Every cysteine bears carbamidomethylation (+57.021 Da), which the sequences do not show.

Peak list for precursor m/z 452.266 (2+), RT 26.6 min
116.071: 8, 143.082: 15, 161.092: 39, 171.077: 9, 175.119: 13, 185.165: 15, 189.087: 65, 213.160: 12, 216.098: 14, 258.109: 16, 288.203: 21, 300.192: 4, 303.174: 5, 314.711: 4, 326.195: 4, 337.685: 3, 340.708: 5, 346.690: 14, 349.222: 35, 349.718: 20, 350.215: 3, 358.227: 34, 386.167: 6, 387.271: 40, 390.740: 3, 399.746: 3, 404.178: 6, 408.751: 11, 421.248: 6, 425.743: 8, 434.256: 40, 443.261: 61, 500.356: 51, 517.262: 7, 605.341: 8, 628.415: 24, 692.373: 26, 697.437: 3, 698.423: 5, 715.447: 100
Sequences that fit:
1) STSQLVLR - very strong
PTMs: none; Monoisotopic mass: 902.5185 Da; Share of listed intensity explained: 77%; Bonds covered: 7 of 7; Order taken from the database: none
Fragment ions: y1 (175.119); y2 (288.203); y3 (387.271); y4 (500.356); y5 (628.415); y5++ (314.711); y6 (715.447); y6++ (358.227); y7++ (408.751); b2 (189.087); b4 (404.178); b5 (517.262); y6-H2O (697.437); y6-NH3 (698.423); y6-H2O++ (349.222); y7-H2O++ (399.746); b2-H2O (171.077); b3-H2O (258.109); b4-H2O (386.167); a2 (161.092); parent-H2O++ (443.261); internal LV-CO (185.165); internal LV (213.160); internal SQ (216.098)

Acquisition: The sample: run type: standard. Peptide fragmentation: HCD. Origin: chemical peptide synthesis.